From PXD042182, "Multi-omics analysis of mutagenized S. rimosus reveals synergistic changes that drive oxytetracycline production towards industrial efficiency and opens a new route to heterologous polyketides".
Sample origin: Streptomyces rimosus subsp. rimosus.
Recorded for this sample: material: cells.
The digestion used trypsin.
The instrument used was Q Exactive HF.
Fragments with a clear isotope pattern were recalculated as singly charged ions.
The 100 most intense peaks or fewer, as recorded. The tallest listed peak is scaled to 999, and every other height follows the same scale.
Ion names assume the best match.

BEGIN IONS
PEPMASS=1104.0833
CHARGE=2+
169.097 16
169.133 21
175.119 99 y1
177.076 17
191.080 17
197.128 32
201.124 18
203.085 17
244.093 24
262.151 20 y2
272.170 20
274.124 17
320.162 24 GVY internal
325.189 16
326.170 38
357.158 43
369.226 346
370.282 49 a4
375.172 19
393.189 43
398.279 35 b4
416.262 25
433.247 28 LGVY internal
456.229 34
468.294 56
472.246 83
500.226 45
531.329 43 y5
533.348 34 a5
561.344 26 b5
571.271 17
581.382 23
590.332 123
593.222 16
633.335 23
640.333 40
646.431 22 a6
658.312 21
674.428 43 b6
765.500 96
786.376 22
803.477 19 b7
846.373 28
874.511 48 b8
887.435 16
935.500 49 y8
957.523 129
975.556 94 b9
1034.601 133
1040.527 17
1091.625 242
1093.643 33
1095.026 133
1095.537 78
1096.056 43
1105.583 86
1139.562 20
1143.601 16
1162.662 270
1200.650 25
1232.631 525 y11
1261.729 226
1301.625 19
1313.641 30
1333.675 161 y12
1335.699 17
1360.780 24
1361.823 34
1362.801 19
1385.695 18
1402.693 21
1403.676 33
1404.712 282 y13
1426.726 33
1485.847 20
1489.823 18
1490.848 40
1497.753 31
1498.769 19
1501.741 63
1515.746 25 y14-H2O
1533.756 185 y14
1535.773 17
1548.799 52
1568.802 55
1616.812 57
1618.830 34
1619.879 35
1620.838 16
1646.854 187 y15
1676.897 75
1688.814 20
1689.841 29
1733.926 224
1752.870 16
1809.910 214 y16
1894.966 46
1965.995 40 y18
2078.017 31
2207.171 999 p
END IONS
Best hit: KLGVYLEATPAEFQEGLVSR, probability 0.90
PTMs: none
Molecular formula: C100H159N25O31
Error: -5.1 ppm
Matched intensity: 45%
Source protein: Uncharacterized protein (SRIMR7_33825, A0ABY3Z9Z1)
Taxon: Streptomyces rimosus